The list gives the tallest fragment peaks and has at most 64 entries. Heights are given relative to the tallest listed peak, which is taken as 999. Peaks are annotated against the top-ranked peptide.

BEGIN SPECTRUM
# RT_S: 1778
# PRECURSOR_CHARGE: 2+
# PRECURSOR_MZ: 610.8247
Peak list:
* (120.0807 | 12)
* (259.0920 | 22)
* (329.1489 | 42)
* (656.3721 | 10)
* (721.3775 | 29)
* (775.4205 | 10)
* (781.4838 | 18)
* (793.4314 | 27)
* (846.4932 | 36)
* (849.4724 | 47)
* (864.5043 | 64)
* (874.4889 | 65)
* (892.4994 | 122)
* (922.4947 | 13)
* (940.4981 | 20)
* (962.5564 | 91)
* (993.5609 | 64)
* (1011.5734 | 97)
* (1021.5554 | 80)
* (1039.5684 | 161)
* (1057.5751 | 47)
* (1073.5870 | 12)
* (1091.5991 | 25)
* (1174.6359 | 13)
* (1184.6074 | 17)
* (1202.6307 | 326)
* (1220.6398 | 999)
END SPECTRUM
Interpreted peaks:
| m/z | ion |
|---|---|
| 329.1489 | y2 +FY |
| 721.3775 | y5 +RHV |
| 849.4724 | y6 +K |
| 962.5564 | y7 +I |
| 1091.5991 | y8 +E |
| 259.0920 | b2 +EE |
| 656.3721 | b5 +IKR |
| 793.4314 | b6 +H |
| 892.4994 | b7 +V |
| 1039.5684 | b8 +F |
| 1073.5870 | y8-H2O |
| 775.4205 | b6-H2O |
| 874.4889 | b7-H2O |
| 1021.5554 | b8-H2O |
| 864.5043 | a7 |
| 1011.5734 | a8 |
| 1220.6398 | prec |
| 120.0807 | imm(F) |
Candidate: EEIKRHVFY
Posterior probability: 0.99
Molecular formula: C57H85N15O15
Intensity explained: 78%
Cleavages seen: 8 of 8
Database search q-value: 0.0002
Order not fixed by the main ion series: none

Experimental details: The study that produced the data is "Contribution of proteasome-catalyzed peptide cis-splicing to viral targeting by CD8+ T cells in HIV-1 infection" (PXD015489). Sample source (organism): Homo sapiens. The study asks whether proteasome-catalyzed peptide cis-splicing generates HLA class I-bound HIV-1 epitopes on infected cells. HLA-I peptides were immunoprecipitated from HIV-1-infected and uninfected human cell lines (C8166 T cells and CD4.221 single HLA allele transfectants) and sequenced de novo by LC-MS/MS to find spliced viral peptides. The sample: strain: C8166; material: T cell line cells; treatment: uninfected; extract: HLA class I-bound peptides (W6/32 immunoprecipitation). Enzyme field: none; sample not digested. Spectrometer: Orbitrap Fusion Lumos.